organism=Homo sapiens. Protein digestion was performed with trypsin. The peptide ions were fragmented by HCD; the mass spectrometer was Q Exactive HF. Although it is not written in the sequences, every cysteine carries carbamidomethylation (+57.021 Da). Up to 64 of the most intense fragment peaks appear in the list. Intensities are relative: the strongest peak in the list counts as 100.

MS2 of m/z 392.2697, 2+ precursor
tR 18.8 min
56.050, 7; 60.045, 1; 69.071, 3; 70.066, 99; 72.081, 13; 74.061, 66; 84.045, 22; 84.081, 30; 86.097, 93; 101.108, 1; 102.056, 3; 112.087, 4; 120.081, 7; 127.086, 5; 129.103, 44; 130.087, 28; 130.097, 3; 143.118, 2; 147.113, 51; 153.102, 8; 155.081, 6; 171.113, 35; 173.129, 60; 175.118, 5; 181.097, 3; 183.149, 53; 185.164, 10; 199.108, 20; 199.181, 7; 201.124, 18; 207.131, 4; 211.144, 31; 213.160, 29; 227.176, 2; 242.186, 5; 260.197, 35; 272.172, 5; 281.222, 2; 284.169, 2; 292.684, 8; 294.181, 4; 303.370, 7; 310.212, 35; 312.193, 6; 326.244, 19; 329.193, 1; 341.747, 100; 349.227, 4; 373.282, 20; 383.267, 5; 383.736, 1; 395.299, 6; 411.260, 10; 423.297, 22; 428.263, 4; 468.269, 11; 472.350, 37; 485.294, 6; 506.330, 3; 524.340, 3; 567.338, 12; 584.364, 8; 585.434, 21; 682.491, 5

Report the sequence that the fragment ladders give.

Neutral mass 782.525 Da (precursor m/z 392.2697, 2+).

Starting from water plus a proton (19.018), the y series reads from the C-terminus:
y1 147.113: +128.095 = K
y2 260.197: +113.084 = L/I
y3 373.282: +113.085 = L/I
y4 472.350: +99.068 = V
y5 585.434: +113.084 = L/I
y6 682.491: +97.057 = P
From: last y ion; to: whole peptide (MH+); difference: 101.04 = T

Start at 1.007 (a proton) and follow the b series from the N-terminus:
b2 199.108: +198.101 = maybe P + T; order not shown
b3 312.193: +113.085 = L/I
b4 411.260: +99.067 = V
b5 524.340: +113.080 = L/I
Step from the final b ion to the whole peptide (MH+ - H2O): 241.18 = maybe K + L/I; order not shown

The peptide assignment is TPIVIIK, for which the calculated mass is 782.527 Da. These steps cannot tell L from I.

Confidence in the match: confident, 99%
Explained peaks:
y(6)++: 341.747
P immonium: 70.066
L/I immonium: 86.097
a(1)+: 74.061
internal PI-CO: 183.149
y(1)+: 147.113
y(1)-H2O+: 129.103
y(4)+: 472.350
y(2)+: 260.197
a(2)+: 171.113
internal PIV: 310.212
internal PI: 211.144
K-NH3 immonium: 84.081
internal IV: 213.160
y(1)-NH3+: 130.087
internal PIVI: 423.297
y(5)+: 585.434
y(3)+: 373.282
b(2)+: 199.108
internal IVI: 326.244
V immonium: 72.081
internal IV-CO: 185.164
b(4)+: 411.260
internal II-CO: 199.181
b(3)+: 312.193
y(6)+: 682.491
p-H2O++: 383.267
y(2)-H2O+: 242.186
b(3)-H2O+: 294.181
b(5)+: 524.340
b(5)-H2O+: 506.330
b(2)-H2O+: 181.097
internal II: 227.176
K immonium: 101.108